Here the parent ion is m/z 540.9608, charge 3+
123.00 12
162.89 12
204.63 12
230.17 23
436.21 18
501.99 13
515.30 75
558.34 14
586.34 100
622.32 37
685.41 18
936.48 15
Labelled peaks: 436.21 = y4, 622.32 = y6 +SV, 936.48 = y10, 515.30 = b3 +(tmt)-GVE, 586.34 = b4 +A, 685.41 = b5 +V, 558.34 = a4, 230.17 = cleaved tag
Best hit: (tmt)-GVEAVGGSLSVSSSR
ID confidence: 90%
Elemental formula: C64[13C]4H118N19[15N]O25; Monoisotopic mass: 1619.8682 Da; Precursor mass error: -4.7 ppm; Explained intensity: 86%; Cleavages seen: 5 of 14; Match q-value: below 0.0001; Protein match: Cytochrome b-c1 complex subunit 2, mitochondrial (uqcrc2b, Q6IQ59); Location: 103-117; Taxon: Danio rerio; Neutral mass: 1619.861 Da; Residues the ladder does not order: G1-E3, G6-L9, S10-V11, S12-R15

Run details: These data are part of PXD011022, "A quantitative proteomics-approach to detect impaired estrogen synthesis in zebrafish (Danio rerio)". This sample is of Danio rerio origin. The sample: material: testis; time: 21 days exposure. Protease: trypsin. The peptides were measured on Q Exactive.